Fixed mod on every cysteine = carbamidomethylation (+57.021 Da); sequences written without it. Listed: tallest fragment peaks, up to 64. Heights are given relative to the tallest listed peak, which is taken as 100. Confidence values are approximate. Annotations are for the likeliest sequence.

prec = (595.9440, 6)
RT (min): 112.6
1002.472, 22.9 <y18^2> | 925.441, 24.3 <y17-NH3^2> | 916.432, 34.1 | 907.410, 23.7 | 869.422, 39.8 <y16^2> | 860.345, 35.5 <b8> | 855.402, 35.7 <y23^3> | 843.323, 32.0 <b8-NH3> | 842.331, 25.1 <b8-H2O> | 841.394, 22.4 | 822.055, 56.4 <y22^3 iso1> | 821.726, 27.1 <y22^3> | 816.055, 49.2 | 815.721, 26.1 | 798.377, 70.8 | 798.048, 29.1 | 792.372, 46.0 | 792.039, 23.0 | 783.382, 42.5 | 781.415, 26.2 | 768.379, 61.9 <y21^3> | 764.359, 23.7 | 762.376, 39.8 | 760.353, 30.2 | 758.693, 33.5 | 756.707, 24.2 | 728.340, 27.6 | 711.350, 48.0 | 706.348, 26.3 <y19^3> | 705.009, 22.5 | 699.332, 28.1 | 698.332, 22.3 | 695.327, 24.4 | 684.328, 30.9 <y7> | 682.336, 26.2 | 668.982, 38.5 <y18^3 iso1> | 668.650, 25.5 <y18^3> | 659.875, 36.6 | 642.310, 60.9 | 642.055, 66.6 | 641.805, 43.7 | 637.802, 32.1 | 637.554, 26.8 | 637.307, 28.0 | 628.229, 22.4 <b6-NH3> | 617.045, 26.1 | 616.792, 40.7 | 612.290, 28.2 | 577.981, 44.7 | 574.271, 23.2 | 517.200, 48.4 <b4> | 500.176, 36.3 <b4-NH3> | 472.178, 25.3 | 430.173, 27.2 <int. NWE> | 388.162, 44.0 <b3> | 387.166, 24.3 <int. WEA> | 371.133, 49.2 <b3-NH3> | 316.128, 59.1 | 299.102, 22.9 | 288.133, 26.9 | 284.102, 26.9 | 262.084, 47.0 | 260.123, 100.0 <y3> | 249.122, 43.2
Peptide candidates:
#1 SNWEAGNTFTCSVLHEGLHNHHTEKSLSHSPG [probable, 90%]
Modifications: only the fixed ones
Bond coverage: 11 of 31
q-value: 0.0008
Precursor neutral mass: 3569.620 Da
Peptide ends: one end was not made by the enzyme

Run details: The study covers Homo sapiens and Mus musculus. The protease used was trypsin. Recorded on Q Exactive.